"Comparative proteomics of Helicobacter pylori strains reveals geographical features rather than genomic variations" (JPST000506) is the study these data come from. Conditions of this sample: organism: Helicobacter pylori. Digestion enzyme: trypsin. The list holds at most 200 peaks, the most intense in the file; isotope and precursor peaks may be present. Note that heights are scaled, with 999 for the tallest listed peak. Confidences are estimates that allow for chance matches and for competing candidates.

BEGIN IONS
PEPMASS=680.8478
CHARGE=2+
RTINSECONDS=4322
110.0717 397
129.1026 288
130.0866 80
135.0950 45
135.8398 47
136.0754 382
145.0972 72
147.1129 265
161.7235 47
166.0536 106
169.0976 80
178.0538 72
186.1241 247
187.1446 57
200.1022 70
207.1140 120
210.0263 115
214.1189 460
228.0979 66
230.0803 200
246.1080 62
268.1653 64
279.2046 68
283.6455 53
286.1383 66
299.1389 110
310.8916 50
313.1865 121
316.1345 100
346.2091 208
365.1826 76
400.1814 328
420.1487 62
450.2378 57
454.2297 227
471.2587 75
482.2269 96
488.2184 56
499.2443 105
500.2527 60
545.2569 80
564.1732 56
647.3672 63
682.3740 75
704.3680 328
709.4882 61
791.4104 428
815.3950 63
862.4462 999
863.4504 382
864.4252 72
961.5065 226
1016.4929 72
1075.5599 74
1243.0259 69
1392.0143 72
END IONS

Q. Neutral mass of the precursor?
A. Take the m/z, subtract 1.00728, multiply what remains by 2, and you get 1359.681 Da.

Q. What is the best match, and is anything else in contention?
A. ADVNVASGGLMAQK
Estimated probability: 99%

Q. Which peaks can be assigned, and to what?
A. 129.1026: y1-H2O+; 130.0866: y1-NH3+; 147.1129: y1+; 186.1241: int. VN-CO; 200.1022: int. AQ; 214.1189: int. VN; 286.1383: b3+; 313.1865: int. VNV; 346.2091: y3+; 400.1814: b4+; 471.2587: a5+; 482.2269: b5-NH3+; 499.2443: b5+; 500.2527: b5+ iso1; 647.3672: y6+; 704.3680: y7+; 791.4104: y8+; 862.4462: y9+; 863.4504: y9+ iso1; 961.5065: y10+; 1075.5599: y11+

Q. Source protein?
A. TonB-dependent receptor (EC547_05170, A0AB37UZX8, Helicobacter pylori), residues 68 to 81; it is shared, with other genes numbering 39.

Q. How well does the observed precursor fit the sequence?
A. The calculated m/z comes out at 680.8481, for an error of -0.4 ppm.

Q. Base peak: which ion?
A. Ion: y9+. m/z: 862.4462. Corresponds to the last 9 residues (ASGGLMAQK), charge 1+.

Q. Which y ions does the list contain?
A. y1, y3, y6, y7, y8, y9, y10 and y11.